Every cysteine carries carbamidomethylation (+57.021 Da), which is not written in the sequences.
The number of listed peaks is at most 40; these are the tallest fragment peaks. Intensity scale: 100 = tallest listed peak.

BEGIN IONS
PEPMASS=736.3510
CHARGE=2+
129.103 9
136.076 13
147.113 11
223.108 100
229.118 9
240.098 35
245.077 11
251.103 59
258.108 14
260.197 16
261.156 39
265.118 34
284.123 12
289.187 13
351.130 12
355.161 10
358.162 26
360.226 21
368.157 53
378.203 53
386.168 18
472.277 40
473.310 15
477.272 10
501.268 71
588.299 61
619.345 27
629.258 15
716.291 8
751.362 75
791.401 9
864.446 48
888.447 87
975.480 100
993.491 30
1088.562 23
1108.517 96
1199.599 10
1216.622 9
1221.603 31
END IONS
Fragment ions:
* 129.103 = y1-H2O
* 136.076 = immonium Y
* 147.113 = y1
* 223.108 = a2
* 229.118 = internal ID
* 245.077 = internal DE
* 251.103 = b2
* 258.108 = internal DAA
* 284.123 = internal PDA
* 289.187 = y3
* 355.161 = internal PDAA
* 358.162 = internal IDE
* 501.268 = y5
* 588.299 = y6
* 751.362 = y7
* 864.446 = y8
* 975.480 = y9-H2O
* 993.491 = y9
* 1108.517 = y10
* 1221.603 = y11
Likeliest peptide: SYIDELYSPDAAK (very high, 99%)
Calculated monoisotopic mass: 1470.6878 Da
Mass error: -0.3 ppm
Share of listed intensity explained: 60%
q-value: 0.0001
Protein: Armadillo repeat-containing protein 8 (LOC113498001, A0A7E5VZA6)
Location: 15-27
Species: Trichoplusia ni
Neutral mass: 1470.687 Da
Order not fixed by the main ion series: S1-Y2, P9-D10

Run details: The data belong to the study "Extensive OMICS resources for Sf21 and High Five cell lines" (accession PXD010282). Organisms in this study: Spodoptera frugiperda and Trichoplusia ni. Recorded for this sample: strain: High Five; material: cells; extract: tryptic peptides, high pH reversed-phase prefractionated; method: MaxQuant Andromeda peak list, HCD FTMS. The proteins underwent trypsin digestion. The peak lists were processed by MaxQuant, which moves fragments of known charge to their 1+ m/z.